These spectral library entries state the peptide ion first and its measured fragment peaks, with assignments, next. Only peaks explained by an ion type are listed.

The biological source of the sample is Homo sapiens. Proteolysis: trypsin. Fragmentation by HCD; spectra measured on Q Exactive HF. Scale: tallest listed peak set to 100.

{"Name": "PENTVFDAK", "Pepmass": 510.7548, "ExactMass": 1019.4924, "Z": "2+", "m_z": [120.081, 129.102, 130.087, 147.113, 199.107, 200.139, 201.123, 218.150, 227.103, 341.144, 480.246, 794.410, 923.449], "I": [47, 100, 43, 68, 37, 16, 16, 53, 37, 22, 20, 35, 24], "label": ["imm F", "y1-H2O", "y1-NH3", "y1", "a2", "y2-H2O", "y2-NH3", "y2", "b2", "b3", "y4", "y7", "y8"]}
Posterior probability: 99%

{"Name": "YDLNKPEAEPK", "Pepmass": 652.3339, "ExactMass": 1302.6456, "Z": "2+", "m_z": [129.102, 130.087, 136.076, 147.113, 226.154, 228.133, 243.146, 244.165, 251.103, 279.097, 355.196, 392.182, 427.182, 444.243, 506.223, 513.283, 555.278, 570.796, 617.295, 634.325, 643.318, 670.339, 798.442, 912.480, 1025.550, 1043.470, 1060.490], "I": [87, 10, 41, 28, 19, 9, 16, 100, 11, 36, 9, 12, 25, 10, 13, 20, 11, 17, 10, 35, 8, 78, 16, 20, 7, 6, 21], "label": ["y1-H2O", "y1-NH3", "imm Y", "y1", "y2-H2O", "LN internal", "NK internal", "y2", "a2", "b2", "y3-H2O", "b3", "PEAE internal", "y4", "b4", "y9 2+", "y5-H2O", "y10 2+", "b5-NH3", "b5", "prec-H2O 2+", "y6", "y7", "y8", "y9", "b9-NH3", "b9"]}
Posterior probability: 99%